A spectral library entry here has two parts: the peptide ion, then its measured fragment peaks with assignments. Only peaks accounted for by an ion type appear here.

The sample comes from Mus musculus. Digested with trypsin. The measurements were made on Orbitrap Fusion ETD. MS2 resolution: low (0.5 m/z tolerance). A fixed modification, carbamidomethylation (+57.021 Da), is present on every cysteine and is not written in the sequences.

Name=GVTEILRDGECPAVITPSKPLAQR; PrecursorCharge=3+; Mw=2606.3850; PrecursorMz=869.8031
"mz","RelativeIntensity","Annotation"
"584.31","259","y5"
"689.45","104","y13 2+"
"690.78","102","b13-H2O 2+"
"700.01","365","b13 2+"
"749.52","154","b14 2+"
"769.57","157","y14 2+ or b7"
"799.48","123","y7"
"834.04","96","y15 2+"
"847.38","109","b16-H2O 2+"
"884.45","94","b8"
"896.51","999","y8"
"897.49","522","y8 isotope"
"948.50","95","b18 2+"
"979.53","80","y9-H2O"
"997.56","595","y9"
"998.51","362","y9 isotope"
"1070.50","236","b10"
"1071.55","97","b10 isotope"
"1110.64","409","y10"
"1111.62","209","y10 isotope"
"1209.74","94","y11"
"1230.54","289","b11"
"1231.55","159","b11 isotope"
"1398.57","95","b13"
"1497.72","129","b14"
"1498.80","92","b14 isotope"
"1610.78","116","b15"
Probability correct: 99%